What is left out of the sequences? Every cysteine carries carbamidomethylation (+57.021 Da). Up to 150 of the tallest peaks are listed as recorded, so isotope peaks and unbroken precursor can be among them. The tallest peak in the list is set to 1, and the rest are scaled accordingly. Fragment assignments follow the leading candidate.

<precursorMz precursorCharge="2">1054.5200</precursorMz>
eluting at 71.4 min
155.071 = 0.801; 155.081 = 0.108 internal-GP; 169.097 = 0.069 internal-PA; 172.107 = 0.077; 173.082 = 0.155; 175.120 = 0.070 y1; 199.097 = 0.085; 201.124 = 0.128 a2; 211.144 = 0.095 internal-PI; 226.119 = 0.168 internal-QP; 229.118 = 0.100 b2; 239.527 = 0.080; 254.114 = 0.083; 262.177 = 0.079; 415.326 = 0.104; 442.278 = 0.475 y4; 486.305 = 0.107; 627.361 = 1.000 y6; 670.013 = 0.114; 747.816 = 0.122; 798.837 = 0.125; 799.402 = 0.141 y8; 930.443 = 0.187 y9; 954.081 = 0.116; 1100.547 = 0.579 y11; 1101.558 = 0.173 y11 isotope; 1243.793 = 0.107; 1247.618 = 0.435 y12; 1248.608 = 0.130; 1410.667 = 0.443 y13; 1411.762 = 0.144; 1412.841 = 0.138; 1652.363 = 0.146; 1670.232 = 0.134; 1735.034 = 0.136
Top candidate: DLIGPAMYFGLMGDGQPIGR 90%
Elemental formula: C94H146N24O27S2
Theoretical neutral mass: 2107.0231 Da
Intensity explained: 58%
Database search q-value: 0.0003
Order not fixed by the main ion series: D1-L2, I3-M7, G10-L11, G13-D14, G15-Q16, P17-G19

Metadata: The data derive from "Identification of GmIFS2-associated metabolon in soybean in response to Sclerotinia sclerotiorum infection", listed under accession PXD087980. The sample derives from Glycine max. Experimental condition: strain: Williams 82; material: stem; genotype: GmIFS2-YFP transgenic; treatment: Sclerotinia sclerotiorum infection; extract: anti-GFP co-immunoprecipitation. The protein sample was treated with trypsin for digestion. The instrument in this experiment was Q Exactive.